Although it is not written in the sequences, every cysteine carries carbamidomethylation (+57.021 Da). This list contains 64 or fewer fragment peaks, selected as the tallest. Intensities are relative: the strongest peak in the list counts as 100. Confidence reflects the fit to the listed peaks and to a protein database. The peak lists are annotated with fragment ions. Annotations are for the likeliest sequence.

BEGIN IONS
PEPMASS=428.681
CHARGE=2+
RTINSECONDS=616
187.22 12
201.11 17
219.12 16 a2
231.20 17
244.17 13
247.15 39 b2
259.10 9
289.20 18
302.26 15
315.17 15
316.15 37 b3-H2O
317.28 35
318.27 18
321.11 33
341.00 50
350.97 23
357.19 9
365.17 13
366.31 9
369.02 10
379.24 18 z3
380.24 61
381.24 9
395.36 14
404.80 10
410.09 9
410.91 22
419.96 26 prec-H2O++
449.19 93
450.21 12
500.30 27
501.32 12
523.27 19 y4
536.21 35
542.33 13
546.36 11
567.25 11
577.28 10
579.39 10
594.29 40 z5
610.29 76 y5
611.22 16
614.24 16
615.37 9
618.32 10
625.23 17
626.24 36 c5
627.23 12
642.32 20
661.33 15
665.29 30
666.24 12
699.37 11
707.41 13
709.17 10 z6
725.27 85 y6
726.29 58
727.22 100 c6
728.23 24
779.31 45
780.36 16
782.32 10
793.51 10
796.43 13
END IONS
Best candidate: MDSQM[Oxidation]TK
Confidence: confident
Modified residues: oxidation on M5 | Intensity explained: 33% | Protein match: Syntaxin-1B (Stx1b, P61264) | Protein's organism: Mus musculus | Residues whose order the peaks leave open: none

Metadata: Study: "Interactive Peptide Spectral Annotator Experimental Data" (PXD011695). Species listed for the study: Saccharomyces cerevisiae and Mus musculus. The sample: method: EThcD fragmentation. Digestion of the proteins employed trypsin. Frag. method: EThcD. Fragments were measured at unit resolution, so match them within 0.5 m/z.